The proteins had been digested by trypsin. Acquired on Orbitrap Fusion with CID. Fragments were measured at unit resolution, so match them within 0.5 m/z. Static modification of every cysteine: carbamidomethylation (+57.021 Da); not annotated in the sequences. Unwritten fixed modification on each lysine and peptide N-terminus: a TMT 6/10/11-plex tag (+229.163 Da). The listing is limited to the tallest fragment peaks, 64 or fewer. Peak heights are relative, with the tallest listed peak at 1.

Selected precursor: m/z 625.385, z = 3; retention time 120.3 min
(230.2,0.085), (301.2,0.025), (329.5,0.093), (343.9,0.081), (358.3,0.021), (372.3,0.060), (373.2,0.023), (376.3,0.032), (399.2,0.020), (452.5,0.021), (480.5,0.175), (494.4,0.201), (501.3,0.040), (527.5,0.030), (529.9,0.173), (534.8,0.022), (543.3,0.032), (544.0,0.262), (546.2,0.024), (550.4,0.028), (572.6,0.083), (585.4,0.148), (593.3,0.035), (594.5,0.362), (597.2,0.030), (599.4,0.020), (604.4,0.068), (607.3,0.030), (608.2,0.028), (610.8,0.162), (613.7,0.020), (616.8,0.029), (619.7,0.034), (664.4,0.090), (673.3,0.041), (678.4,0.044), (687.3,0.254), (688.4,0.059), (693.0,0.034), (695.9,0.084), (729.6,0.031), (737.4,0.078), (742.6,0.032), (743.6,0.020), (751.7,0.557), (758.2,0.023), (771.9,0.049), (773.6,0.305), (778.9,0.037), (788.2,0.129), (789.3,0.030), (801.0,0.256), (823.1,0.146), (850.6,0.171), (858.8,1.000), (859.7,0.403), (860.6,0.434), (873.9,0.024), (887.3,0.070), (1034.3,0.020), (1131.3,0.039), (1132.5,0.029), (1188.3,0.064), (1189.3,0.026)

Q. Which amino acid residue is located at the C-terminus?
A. R = arginine.

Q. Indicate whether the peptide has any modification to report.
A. No modification to report.

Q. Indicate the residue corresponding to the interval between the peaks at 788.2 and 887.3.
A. They sit 99.1 apart, and that matches valine (V) (residue mass 99.1).

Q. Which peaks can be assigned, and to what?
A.
y4	501.3
y5 +W	687.3
y6 +T	788.2
y7 +V	887.3
y11^2	773.6
b2^2 +VK	343.9
b3^2 +G	372.3
b5^2 +PF	494.4
b6^2 +V	544.0
b9^2 +TWQ	751.7
b10^2 +V	801.0
b11^2 +V	850.6
b7-18^2	585.4
a1	301.2
b7^2 or y10^2	594.5
y5 13C	688.4
y6 13C	789.3

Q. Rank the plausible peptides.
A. VKGPFVTWQVVR (secure, 99%)

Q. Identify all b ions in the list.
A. b2, b3, b5, b6, b9, b10 and b11.